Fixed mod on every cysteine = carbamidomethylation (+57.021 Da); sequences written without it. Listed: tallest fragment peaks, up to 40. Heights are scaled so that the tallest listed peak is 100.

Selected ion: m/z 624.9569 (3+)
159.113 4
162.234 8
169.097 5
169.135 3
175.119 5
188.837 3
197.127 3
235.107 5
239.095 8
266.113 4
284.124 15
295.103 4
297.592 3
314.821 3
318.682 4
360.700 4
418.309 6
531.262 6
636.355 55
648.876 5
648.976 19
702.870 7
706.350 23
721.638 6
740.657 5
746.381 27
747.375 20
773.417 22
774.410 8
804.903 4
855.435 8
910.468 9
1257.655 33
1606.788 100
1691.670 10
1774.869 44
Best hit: S(+79.97)VDSFSFLHHPVHQR (prob. 0.99)
Elemental formula: C81H118N25O25P; Monoisotopic mass: 1871.8468 Da; Mass error: +1.1 ppm; Cleavages seen: 8 of 14; Precursor neutral mass: 1871.849 Da
Ion assignments:
ion	m/z
b2-98	169.097
int PV-28	169.135
y1	175.119
int PV	197.127
int SF	235.107
b3-98	284.124
y5^2	318.682
y5	636.355
y11^2	702.870
y12^2	746.381
y6	773.417
y7	910.468
y10	1257.655
y13	1606.788

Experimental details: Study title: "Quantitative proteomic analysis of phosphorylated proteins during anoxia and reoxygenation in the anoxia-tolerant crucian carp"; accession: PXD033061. The analysed material came from Carassius carassius. Sample conditions: material: brain; extract: phosphopeptides (TiO2 enrichment). Protease: trypsin. What were the spectra measured on? Q Exactive.